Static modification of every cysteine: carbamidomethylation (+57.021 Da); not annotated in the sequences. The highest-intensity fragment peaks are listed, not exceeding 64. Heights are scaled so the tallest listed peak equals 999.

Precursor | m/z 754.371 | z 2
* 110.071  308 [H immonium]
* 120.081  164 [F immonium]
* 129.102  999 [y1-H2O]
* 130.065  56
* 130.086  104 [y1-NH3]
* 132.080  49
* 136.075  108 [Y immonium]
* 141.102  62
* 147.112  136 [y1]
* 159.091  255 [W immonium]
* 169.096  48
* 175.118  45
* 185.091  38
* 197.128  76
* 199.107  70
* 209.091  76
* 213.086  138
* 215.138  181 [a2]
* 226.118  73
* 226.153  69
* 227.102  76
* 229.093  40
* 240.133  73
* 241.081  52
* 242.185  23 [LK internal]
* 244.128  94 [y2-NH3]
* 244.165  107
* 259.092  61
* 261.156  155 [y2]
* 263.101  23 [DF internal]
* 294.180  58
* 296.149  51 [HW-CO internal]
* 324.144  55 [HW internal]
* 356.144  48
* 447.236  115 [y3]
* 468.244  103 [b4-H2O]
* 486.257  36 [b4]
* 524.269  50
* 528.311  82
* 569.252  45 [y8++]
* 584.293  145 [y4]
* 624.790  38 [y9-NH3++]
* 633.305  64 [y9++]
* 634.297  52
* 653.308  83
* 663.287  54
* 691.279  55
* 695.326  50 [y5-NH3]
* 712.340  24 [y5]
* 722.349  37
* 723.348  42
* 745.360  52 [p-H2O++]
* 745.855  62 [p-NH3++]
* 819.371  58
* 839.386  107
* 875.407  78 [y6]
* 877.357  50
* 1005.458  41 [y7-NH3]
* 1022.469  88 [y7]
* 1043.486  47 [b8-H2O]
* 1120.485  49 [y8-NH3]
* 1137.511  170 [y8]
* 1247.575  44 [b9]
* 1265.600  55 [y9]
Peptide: ELKDFYQHWNK (prob. 0.99)
Theoretical neutral mass: 1506.7256 Da; Share of listed intensity explained: 67%; Bond coverage: 9 of 10; Protein: Microtubule-associated protein futsch,Electromotor neuron-associated protein 2 (MEDL_48354, A0A8S3TQ29); Location: 402-412; Species: Mytilus edulis

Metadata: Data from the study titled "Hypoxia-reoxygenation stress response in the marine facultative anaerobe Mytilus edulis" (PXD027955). Sample: Mytilus edulis. Sample details: material: digestive gland mitochondria; extract: phosphoprotein enrichment; treatment: normoxic control. Proteins were subjected to digestion with trypsin. Run on Q Exactive.